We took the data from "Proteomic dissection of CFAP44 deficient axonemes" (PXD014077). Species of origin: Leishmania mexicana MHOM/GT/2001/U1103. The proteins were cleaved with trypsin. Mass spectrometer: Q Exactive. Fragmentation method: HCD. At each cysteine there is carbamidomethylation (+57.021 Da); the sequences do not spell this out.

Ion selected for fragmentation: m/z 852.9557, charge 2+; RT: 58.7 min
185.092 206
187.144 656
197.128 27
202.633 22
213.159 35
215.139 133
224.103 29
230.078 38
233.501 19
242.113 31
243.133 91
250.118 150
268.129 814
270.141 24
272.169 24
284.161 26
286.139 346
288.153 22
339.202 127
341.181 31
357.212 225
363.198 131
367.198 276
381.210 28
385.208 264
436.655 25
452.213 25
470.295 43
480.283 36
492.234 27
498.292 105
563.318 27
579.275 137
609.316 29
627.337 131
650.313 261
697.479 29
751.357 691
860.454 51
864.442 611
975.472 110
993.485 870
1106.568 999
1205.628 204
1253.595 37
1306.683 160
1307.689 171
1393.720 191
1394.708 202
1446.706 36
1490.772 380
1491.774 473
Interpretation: TIPSTVLEITASESTR [secure]
Mods: none
Molecular formula: C72H125N19O28
Share of listed intensity explained: 84%
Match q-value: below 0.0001
Neutral mass: 1703.897 Da
Residues whose order the peaks leave open: T1-I2, S12-E13, S14-R16
Fragment matches:
185.092 206 int(PS)
187.144 656 a2
197.128 27 b2-H2O
202.633 22 ?
213.159 35 int(VL)
215.139 133 b2
224.103 29 ?
230.078 38 ?
233.501 19 ?
242.113 31 ?
243.133 91 int(LE)
250.118 150 ?
268.129 814 int(PST-H2O)
270.141 24 ?
272.169 24 ?
284.161 26 ?
286.139 346 int(PST)
288.153 22 int(STV)
339.202 127 ?
341.181 31 ?
357.212 225 ?
363.198 131 y3
367.198 276 ?
381.210 28 b4-H2O
385.208 264 int(PSTV)
436.655 25 ?
452.213 25 ?
470.295 43 ?
480.283 36 ?
492.234 27 ?
498.292 105 int(PSTVL)
563.318 27 ?
579.275 137 y5
609.316 29 ?
627.337 131 int(PSTVLE)
650.313 261 y6
697.479 29 ?
751.357 691 y7
860.454 51 ?
864.442 611 y8
975.472 110 y9-H2O
993.485 870 y9
1106.568 999 y10
1205.628 204 y11
1253.595 37 ?
1306.683 160 y12
1307.689 171 y12 isotope
1393.720 191 y13
1394.708 202 ?
1446.706 36 ?
1490.772 380 y14
1491.774 473 y14 isotope